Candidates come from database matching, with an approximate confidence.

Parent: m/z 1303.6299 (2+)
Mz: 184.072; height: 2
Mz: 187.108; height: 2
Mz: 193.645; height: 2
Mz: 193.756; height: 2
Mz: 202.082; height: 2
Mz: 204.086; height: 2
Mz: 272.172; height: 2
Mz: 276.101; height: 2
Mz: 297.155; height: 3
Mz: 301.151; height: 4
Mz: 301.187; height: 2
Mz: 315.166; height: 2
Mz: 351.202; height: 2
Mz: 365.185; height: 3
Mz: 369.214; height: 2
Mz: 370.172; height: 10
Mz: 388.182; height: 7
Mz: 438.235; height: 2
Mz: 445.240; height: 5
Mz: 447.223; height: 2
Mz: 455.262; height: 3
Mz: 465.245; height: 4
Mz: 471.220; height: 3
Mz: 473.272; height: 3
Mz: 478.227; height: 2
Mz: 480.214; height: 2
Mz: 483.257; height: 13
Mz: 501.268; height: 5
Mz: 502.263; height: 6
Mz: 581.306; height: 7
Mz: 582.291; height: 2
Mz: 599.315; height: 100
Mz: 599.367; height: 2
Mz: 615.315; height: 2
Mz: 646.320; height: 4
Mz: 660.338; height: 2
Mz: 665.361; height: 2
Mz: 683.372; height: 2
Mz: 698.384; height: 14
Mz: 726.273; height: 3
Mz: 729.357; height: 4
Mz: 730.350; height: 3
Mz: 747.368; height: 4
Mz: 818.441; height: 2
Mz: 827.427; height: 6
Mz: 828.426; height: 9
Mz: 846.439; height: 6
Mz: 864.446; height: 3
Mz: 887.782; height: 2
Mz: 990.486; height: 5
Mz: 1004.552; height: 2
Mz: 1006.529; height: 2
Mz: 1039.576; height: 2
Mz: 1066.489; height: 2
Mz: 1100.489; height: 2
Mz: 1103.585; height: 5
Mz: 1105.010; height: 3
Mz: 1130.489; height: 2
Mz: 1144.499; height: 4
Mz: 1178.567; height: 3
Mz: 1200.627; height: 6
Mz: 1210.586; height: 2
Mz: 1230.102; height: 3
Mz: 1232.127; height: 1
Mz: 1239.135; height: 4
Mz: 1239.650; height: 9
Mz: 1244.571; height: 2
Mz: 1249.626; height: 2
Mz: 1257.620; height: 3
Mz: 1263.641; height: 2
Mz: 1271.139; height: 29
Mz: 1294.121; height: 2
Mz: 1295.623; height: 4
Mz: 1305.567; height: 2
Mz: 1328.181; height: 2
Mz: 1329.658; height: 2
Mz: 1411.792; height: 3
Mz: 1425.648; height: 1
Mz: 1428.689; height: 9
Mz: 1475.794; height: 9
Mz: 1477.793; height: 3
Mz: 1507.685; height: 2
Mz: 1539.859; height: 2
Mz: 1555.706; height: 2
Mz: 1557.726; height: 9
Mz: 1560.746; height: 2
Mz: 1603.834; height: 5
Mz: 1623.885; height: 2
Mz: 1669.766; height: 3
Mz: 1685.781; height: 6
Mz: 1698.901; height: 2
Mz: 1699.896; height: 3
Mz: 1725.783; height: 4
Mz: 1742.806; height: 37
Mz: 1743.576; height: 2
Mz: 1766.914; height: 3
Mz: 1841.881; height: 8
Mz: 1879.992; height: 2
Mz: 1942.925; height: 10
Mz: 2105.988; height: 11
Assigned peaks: y4 445.240; y5 +G 502.263; y6 +P 599.315; y7 +V 698.384; y8 +E 827.427; y9 +Y 990.486; y11 +PL 1200.627; y12 +C[+125.0477] 1428.689; y13 +E 1557.726; y14 +Q 1685.781; y15 +G 1742.806; y16 +V 1841.881; y17 +T 1942.925; y18 +Y 2105.988; y21^2 +NSI 1210.586; b2 +SV 187.108; b3 +N 301.151; b4 +S 388.182; b5 +I 501.268; b8 +YTV 864.446; b11 +GQE 1178.567; y6-H2O 581.306; y6-NH3 582.291; y15-NH3 1725.783; b4-H2O 370.172; b5-H2O 483.257; b6-H2O 646.320; b7-H2O 747.368; b8-H2O 846.439; a5 473.272; internal NS-H2O 184.072; internal NS 202.082; internal NSI-H2O 297.155; internal NSI 315.166; internal VPGP 351.202; internal NSIY 478.227
Candidates, best first:
#1 SVNSIYTVGQEC[+125.0477]PLYEVPGPNSK, probability 99%
Modified residues: N-ethylmaleimide on C12
Intensity explained: 62%
Observed mass: 2605.245 Da

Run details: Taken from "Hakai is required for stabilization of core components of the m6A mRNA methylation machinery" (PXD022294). Source organism: Drosophila melanogaster. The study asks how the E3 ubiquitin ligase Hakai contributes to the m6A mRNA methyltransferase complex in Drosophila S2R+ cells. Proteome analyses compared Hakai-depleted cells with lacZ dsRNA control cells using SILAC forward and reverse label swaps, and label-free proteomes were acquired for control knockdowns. Sample details: strain: S2R+; material: cells; genotype: control knockdown (lacZ dsRNA). The peptides come from proteins digested with trypsin. The peptide ions were fragmented by HCD; the mass spectrometer was Q Exactive Plus.